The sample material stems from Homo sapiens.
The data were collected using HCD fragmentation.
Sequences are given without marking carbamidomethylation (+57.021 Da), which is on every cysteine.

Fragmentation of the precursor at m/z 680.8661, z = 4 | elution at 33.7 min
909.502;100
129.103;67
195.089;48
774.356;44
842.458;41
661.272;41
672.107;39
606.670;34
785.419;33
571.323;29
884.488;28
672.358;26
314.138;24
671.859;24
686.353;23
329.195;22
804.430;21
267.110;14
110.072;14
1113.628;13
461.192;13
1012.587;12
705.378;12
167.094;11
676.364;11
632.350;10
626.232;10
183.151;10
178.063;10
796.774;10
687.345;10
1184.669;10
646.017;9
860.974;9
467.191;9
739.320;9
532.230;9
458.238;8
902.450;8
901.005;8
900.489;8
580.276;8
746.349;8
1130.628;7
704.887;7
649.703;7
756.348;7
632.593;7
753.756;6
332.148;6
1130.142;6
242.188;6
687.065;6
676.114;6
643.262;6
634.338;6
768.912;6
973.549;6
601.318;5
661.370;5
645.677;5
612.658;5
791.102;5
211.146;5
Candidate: GHHEAEIKPLAQSHATKHKIPVKY via the M+1 peak
Probability: 60%
Alternatives: GHHEAEIKPLAQ(+0.98)SHATKHKIPVKY (30%)
The extra dalton could be deamidation or an isotope peak.
Source protein: Myoglobin (MB, P02144) | Location: 81-104 | Precursor neutral mass: 2719.435 Da (M+1 peak)
Fragment matches, assuming the first: imm. H = 110.072; a2 = 167.094; b2 = 195.089; b3-H2O = 314.138; b3 = 332.148; b4 = 461.192; internal HEAE = 467.191; b5 = 532.230; b17+++ = 612.658; internal PLAQSH = 634.338; b6-H2O = 643.262; b6 = 661.272; p-NH3++++ = 676.364; b7-H2O = 756.348; b7 = 774.356; y16-NH3++ = 901.005; b8 = 902.450; y20++ = 1130.142